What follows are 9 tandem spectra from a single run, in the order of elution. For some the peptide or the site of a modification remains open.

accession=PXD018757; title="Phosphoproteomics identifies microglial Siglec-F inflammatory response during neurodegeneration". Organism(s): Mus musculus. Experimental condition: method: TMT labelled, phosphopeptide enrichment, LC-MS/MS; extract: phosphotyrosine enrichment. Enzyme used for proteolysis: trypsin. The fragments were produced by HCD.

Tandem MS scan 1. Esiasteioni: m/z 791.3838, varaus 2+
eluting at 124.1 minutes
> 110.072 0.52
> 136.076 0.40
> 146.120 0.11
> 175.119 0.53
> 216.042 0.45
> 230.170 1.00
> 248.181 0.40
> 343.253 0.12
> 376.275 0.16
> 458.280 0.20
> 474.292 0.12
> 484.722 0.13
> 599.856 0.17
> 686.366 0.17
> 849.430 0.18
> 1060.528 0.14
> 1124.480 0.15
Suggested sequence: [+229.1629]-LDNGGYY[+79.9663]ITTR (85%); [+229.1629]-LDNGGYYITT[+79.9663]R (5%)
Modifications: a TMT 6/10/11-plex tag on the N-terminus and phosphorylation on Y7 | Monoisotopic mass: 1580.7439 Da | Precursor error: +5.8 ppm | Cleavages seen: 5 of 10
Explained peaks for the first candidate: 230.17 is tag ion; 175.12 is y1; 216.04 is Imm-Y(ph); 136.08 is Imm-Y; 458.28 is b2; 849.43 is b6; 686.37 is b5; 1124.48 is y9; 343.25 is b1

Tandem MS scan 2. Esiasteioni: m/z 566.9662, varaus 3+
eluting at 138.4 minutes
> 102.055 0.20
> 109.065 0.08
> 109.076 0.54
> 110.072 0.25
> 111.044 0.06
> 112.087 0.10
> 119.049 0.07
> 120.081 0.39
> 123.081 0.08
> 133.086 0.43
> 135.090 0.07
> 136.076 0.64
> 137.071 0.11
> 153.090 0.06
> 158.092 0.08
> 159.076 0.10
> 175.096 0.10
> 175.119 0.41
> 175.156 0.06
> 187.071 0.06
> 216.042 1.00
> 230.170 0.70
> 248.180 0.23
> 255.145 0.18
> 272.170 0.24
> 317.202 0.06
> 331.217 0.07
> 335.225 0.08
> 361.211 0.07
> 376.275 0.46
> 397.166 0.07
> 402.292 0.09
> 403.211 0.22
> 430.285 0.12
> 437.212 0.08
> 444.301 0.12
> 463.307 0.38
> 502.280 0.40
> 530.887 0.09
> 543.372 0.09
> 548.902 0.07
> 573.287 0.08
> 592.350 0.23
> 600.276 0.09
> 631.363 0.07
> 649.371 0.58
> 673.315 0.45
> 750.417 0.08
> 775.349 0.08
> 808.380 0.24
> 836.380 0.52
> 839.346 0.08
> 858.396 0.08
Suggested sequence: [+229.1629]-SIY[+79.9663]YITGESK[+229.1629] (99%)
Modifications: a TMT 6/10/11-plex tag on the N-terminus, phosphorylation on Y3 and a TMT 6/10/11-plex tag on K10 | Monoisotopic mass: 1697.8683 Da | Precursor error: +5.0 ppm | Cleavages seen: 9 of 9 | Taxon: Mus musculus
Explained peaks: 216.04 is Imm-Y(ph); 230.17 is tag ion; 136.08 is Imm-Y; 649.37 is y4; 836.38 is b4; 376.28 is y1; 673.32 is b3; 463.31 is y2; 808.38 is a4; 592.35 is y3; 102.06 is Imm-E; 430.29 is b2; 402.29 is a2; 750.42 is y5; 631.36 is y4-H2O; 317.20 is b1

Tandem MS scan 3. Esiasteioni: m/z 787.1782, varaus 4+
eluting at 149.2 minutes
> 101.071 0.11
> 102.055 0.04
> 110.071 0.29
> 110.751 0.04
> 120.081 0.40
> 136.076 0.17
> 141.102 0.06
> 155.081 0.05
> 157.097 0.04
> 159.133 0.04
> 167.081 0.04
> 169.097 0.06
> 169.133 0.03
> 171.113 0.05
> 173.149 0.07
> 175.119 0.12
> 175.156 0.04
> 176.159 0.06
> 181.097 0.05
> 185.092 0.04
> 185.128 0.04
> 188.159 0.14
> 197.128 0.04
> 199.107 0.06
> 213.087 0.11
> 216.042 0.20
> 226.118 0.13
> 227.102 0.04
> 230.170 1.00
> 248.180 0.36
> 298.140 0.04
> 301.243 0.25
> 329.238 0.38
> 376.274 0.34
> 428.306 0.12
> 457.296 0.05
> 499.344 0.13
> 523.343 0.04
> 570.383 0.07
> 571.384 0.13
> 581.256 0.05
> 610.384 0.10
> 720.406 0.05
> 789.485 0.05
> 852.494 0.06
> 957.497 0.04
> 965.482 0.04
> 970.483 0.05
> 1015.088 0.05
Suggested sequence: [+229.1629]-VVAIY[+79.9663]DYTK[+229.1629]DK[+229.1629]DDELSFK[+229.1629] (95%)
Modifications: a TMT 6/10/11-plex tag on the N-terminus, phosphorylation on Y5, a TMT 6/10/11-plex tag on K9, a TMT 6/10/11-plex tag on K11 and a TMT 6/10/11-plex tag on K18 | Monoisotopic mass: 3144.6807 Da | Precursor error: +0.9 ppm | Cleavages seen: 8 of 17
Explained peaks: 230.17 is tag ion; 120.08 is Imm-F; 329.24 is b1; 376.27 is y1; 301.24 is a1; 216.04 is Imm-Y(ph); 136.08 is Imm-Y; 499.34 is b3; 428.31 is b2; 852.49 is y5; 970.48 is b6; 720.41 is y8 2+; 102.06 is Imm-E; 523.34 is y2

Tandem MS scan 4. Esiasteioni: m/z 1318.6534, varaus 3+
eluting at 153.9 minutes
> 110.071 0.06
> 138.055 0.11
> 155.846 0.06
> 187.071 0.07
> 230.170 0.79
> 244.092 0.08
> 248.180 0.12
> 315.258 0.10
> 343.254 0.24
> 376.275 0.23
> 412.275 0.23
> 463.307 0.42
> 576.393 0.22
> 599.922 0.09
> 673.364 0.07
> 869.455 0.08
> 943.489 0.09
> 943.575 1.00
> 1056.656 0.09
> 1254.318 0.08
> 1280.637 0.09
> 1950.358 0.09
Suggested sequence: [+229.1629]-IS[+79.9663]LNDDEEEK[+229.1629]GTNPEGLSY[+79.9663]STLPGNVISK[+229.1629] (55%); [+229.1629]-IS[+79.9663]LNDDEEEK[+229.1629]GTNPEGLS[+79.9663]YSTLPGNVISK[+229.1629] (10%); [+229.1629]-IS[+79.9663]LNDDEEEK[+229.1629]GTNPEGLSYS[+79.9663]TLPGNVISK[+229.1629] (10%); [+229.1629]-IS[+79.9663]LNDDEEEK[+229.1629]GTNPEGLSYST[+79.9663]LPGNVISK[+229.1629] (5%)
Explained peaks for the first candidate: 943.58 is y7; 230.17 is tag ion; 463.31 is y2; 343.25 is b1; 412.28 is b2-H3PO4; 376.28 is y1; 576.39 is y3; 315.26 is a1; 1056.66 is y8; 869.46 is b6-H3PO4; 187.07 is int(EG)

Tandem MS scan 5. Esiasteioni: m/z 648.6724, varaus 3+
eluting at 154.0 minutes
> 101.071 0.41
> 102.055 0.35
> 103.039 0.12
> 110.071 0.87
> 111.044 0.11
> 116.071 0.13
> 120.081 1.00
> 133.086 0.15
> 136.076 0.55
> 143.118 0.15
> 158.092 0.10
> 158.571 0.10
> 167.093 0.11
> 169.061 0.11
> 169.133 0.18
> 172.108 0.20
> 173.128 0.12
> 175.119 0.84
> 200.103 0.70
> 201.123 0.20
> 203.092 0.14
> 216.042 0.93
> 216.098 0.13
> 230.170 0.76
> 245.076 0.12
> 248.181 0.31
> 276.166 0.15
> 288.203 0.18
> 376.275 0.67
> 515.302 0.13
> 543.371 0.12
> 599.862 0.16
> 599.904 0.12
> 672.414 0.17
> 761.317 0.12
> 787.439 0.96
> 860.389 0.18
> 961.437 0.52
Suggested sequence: [+229.1629]-LTVEDPVTVEY[+79.9663]ITR (99%)
Modifications: a TMT 6/10/11-plex tag on the N-terminus and phosphorylation on Y11 | Monoisotopic mass: 1942.9856 Da | Precursor error: +5.0 ppm | Cleavages seen: 8 of 13
Explained peaks: 787.44 is b5; 216.04 is Imm-Y(ph); 175.12 is y1; 230.17 is tag ion; 136.08 is Imm-Y; 961.44 is y7; 102.06 is Imm-E; 860.39 is y6; 672.41 is b4; 276.17 is y2; 761.32 is y5; 543.37 is b3; 158.09 is y1-NH3

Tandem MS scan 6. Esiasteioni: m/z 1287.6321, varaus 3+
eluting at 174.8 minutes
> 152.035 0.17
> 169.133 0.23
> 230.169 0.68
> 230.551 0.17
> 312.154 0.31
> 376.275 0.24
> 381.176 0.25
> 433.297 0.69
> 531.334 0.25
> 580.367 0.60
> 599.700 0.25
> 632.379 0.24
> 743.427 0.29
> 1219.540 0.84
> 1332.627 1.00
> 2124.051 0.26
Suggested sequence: [+229.1629]-SLTTGETGY[+79.9663]IPSNYVAPVDSIQAEEWYFGK[+229.1629] (80%); [+229.1629]-SLTTGET[+79.9663]GYIPSNYVAPVDSIQAEEWYFGK[+229.1629] (10%)
Taxon: Mus musculus
Explained peaks for the first candidate: 1332.63 is b10; 1219.54 is b9; 433.30 is y2; 230.17 is tag ion; 580.37 is y3; 312.15 is int(PVD); 743.43 is y4; 531.33 is b3; 376.28 is y1; 632.38 is b4

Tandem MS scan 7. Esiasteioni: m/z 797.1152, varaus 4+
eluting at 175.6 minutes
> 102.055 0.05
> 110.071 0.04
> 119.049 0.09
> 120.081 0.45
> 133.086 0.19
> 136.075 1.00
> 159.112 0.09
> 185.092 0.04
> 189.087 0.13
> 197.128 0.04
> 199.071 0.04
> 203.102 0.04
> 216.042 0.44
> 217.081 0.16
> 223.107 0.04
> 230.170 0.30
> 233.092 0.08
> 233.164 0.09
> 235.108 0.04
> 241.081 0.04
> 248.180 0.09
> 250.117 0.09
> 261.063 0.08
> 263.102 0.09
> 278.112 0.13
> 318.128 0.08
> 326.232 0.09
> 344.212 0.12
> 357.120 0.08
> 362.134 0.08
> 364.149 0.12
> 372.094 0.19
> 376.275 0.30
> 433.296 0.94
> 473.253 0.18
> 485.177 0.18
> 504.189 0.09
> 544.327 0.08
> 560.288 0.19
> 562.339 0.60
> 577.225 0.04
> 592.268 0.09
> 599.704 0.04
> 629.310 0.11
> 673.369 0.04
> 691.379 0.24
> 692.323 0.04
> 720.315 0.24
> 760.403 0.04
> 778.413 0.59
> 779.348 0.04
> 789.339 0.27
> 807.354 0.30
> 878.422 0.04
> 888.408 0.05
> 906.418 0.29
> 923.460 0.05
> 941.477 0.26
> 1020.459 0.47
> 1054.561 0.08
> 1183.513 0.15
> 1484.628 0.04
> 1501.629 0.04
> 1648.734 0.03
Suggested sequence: [+229.1629]-NESC[+57.0215]SVNYTTDFIY[+79.9663]QLYSEEGK[+229.1629] (60%); [+229.1629]-NESC[+57.0215]SVNYTT[+79.9663]DFIYQLYSEEGK[+229.1629] (25%); [+229.1629]-NESC[+57.0215]SVNYT[+79.9663]TDFIYQLYSEEGK[+229.1629] (10%)
Taxon: Mus musculus
Explained peaks for the first candidate: 136.08 is Imm-Y; 433.30 is y2; 562.34 is y3; 778.41 is y5; 1020.46 is b7; 120.08 is Imm-F; 216.04 is Imm-Y(ph); 807.35 is b5; 230.17 is tag ion; 376.28 is y1; 906.42 is b6; 789.34 is b5-H2O; 941.48 is y6; 720.32 is b4; 691.38 is y4; 372.09 is int(Y[+79.9663]Q); 560.29 is b3; 485.18 is int(IY[+79.9663]Q); 473.25 is b2; 217.08 is int(ES); 1183.51 is b8; 189.09 is int(ES-CO); 278.11 is int(NY); 364.15 is int(TDF); 344.21 is b1; 250.12 is int(NY-CO); 504.19 is int(FIY[+79.9663]); 263.10 is int(DF); 544.33 is y3-H2O; 1054.56 is y7; 357.12 is int(IY[+79.9663]); 318.13 is int(TTD); 102.06 is Imm-E; 923.46 is y6-H2O; 888.41 is b6-H2O; 185.09 is int(TT-H2O); 235.11 is int(DF-CO); 760.40 is y5-H2O; 692.32 is a4; 779.35 is a5; 203.10 is int(TT); 199.07 is int(ES-H2O); 673.37 is y4-H2O; 878.42 is a6

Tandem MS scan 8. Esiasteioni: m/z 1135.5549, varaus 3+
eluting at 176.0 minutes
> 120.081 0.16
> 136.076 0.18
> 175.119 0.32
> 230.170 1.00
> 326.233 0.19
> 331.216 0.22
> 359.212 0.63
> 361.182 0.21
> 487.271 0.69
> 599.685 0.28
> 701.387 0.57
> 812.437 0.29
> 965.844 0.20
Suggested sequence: [+229.1629]-EQPLDEEMK[+229.1629]EAFQNAY[+79.9663]LELGGLGER (90%)
Modifications: a TMT 6/10/11-plex tag on the N-terminus, a TMT 6/10/11-plex tag on K9 and phosphorylation on Y16 | Monoisotopic mass: 3403.6413 Da | Precursor error: +0.5 ppm | Cleavages seen: 6 of 24 | Taxon: Mus musculus
Explained peaks: 230.17 is tag ion; 487.27 is b2; 359.21 is b1; 701.39 is y7; 175.12 is y1; 812.44 is b5; 331.22 is a1; 361.18 is y3; 136.08 is Imm-Y; 120.08 is Imm-F

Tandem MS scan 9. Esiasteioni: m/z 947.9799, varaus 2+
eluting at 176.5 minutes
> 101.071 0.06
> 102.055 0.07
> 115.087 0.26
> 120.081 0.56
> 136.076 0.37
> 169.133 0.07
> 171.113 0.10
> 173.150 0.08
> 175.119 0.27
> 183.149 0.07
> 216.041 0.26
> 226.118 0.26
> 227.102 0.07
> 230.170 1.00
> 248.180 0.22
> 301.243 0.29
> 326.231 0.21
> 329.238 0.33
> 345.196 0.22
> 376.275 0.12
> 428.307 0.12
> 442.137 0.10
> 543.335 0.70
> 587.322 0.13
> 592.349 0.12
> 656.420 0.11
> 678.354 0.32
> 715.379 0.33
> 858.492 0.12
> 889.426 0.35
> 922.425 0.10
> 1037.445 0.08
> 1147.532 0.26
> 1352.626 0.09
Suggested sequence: [+229.1629]-VVDLMAY[+79.9663]MASK[+229.1629]E (99%)
Modifications: a TMT 6/10/11-plex tag on the N-terminus, phosphorylation on Y7 and a TMT 6/10/11-plex tag on K11 | Monoisotopic mass: 1893.9387 Da | Precursor error: +3.5 ppm | Cleavages seen: 6 of 11
Explained peaks: 230.17 is tag ion; 543.34 is b3; 136.08 is Imm-Y; 329.24 is b1; 301.24 is a1; 216.04 is Imm-Y(ph); 592.35 is y3; 428.31 is b2; 858.49 is b6; 656.42 is b4; 1352.63 is y9; 1037.45 is y6; 102.06 is Imm-E